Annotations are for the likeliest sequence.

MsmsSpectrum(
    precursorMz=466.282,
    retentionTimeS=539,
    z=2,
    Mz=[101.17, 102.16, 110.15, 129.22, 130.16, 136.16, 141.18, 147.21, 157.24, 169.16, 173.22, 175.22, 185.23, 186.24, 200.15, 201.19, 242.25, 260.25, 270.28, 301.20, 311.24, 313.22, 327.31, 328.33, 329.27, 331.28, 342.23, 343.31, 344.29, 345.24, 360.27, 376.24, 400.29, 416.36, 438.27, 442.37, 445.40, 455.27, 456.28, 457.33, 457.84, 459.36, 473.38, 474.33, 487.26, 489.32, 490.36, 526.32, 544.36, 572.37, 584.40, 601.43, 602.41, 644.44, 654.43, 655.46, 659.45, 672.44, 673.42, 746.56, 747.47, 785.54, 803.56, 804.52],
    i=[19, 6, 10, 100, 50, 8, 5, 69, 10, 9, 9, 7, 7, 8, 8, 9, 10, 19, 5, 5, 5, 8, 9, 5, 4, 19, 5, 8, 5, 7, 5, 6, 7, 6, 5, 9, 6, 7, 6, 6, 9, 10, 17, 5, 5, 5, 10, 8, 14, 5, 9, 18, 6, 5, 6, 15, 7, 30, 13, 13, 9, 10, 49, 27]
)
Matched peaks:
y1 +K	147.21
y2 +I	260.25
y3 +A	331.28
y4 +Q	459.36
y5 +L	572.37
y6 +S	659.45
y7 +S	746.56
y8 +G	803.56
b2 +KG	186.24
b4 +SS	360.27
b5 +L	473.38
b6 +Q	601.43
b7 +A	672.44
b8 +I	785.54
y1-H2O	129.22
y2-H2O	242.25
y3-H2O	313.22
y4-NH3	442.37
b2-NH3	169.16
b4-H2O	342.23
b4-NH3	343.31
b5-H2O	455.27
b6-NH3	584.40
b7-H2O	654.43
b7-NH3	655.46
a1	101.17
a5	445.40
a7	644.44
b5 13C	474.33
b6 13C	602.41
b7 13C	673.42
y8 13C	804.52
Putative IDs:
* KGSSLQAIK (prob. 99%)
Modifications: none
Molecular formula: C40H74N12O13
Backbone bonds with an ion: 8 of 8
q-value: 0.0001
Protein match: Histone H1 (725238, A0A7M7GF69)
Taxon: Apis mellifera
Neutral mass: 930.549 Da
Order not shown by the fragments: none

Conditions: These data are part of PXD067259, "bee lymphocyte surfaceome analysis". Taxonomy: Apis mellifera. Experimental condition: material: hemocytes; extract: cell-surface tryptic shaving peptides. The protease here was trypsin. Spectra were recorded on Orbitrap Exploris 240 using HCD fragmentation. The fragment scans are low resolution (about ±0.5 m/z).